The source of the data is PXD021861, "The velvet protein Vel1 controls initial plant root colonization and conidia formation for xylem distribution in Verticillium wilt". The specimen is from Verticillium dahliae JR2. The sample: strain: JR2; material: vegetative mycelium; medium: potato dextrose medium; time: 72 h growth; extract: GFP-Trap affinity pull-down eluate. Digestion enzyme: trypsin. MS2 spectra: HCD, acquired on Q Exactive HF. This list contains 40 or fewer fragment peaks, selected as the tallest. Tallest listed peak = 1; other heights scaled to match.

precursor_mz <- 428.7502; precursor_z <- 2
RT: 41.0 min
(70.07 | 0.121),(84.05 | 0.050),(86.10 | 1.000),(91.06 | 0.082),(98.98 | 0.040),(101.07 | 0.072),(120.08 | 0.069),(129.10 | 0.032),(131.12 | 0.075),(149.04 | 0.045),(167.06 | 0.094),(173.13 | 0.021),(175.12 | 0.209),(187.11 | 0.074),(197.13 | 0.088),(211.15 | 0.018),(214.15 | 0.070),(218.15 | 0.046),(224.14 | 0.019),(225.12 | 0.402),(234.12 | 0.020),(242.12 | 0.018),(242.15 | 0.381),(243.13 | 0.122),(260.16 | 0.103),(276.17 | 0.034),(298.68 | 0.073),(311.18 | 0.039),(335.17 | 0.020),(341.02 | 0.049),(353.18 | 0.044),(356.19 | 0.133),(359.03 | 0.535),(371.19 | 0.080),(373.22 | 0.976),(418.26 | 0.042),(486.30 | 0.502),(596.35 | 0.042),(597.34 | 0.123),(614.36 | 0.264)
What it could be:
  [+42.0106]-SLQIPTR 0.99
Formula: C37H65N11O12
Cleavages seen: 5 of 6
Source protein: Mannose-1-phosphate guanyltransferase (BJF96_g8063, A0A2J8DF84)
Protein positions: 2-8
Protein's organism: Verticillium dahliae
Neutral mass: 855.486 Da
Order not shown by the fragments: S1-L2
Interpreted peaks:
(70.07 | 0.121) (P immonium),(84.05 | 0.050) (Q-17 immonium),(86.10 | 1.000) (L/I immonium),(91.06 | 0.082) (?),(98.98 | 0.040) (?),(101.07 | 0.072) (Q immonium),(120.08 | 0.069) (?),(129.10 | 0.032) (?),(131.12 | 0.075) (?),(149.04 | 0.045) (?),(167.06 | 0.094) (?),(173.13 | 0.021) (?),(175.12 | 0.209) (y1),(187.11 | 0.074) (?),(197.13 | 0.088) (?),(211.15 | 0.018) (internal IP),(214.15 | 0.070) (internal LQ-28),(218.15 | 0.046) (?),(224.14 | 0.019) (?),(225.12 | 0.402) (b2-18),(234.12 | 0.020) (?),(242.12 | 0.018) (?),(242.15 | 0.381) (internal LQ),(243.13 | 0.122) (b2),(260.16 | 0.103) (?),(276.17 | 0.034) (y2),(298.68 | 0.073) (y5-18^2),(311.18 | 0.039) (?),(335.17 | 0.020) (?),(341.02 | 0.049) (?),(353.18 | 0.044) (b3-18),(356.19 | 0.133) (y3-17),(359.03 | 0.535) (?),(371.19 | 0.080) (b3),(373.22 | 0.976) (y3),(418.26 | 0.042) (?),(486.30 | 0.502) (y4),(596.35 | 0.042) (y5-18),(597.34 | 0.123) (y5-17),(614.36 | 0.264) (y5)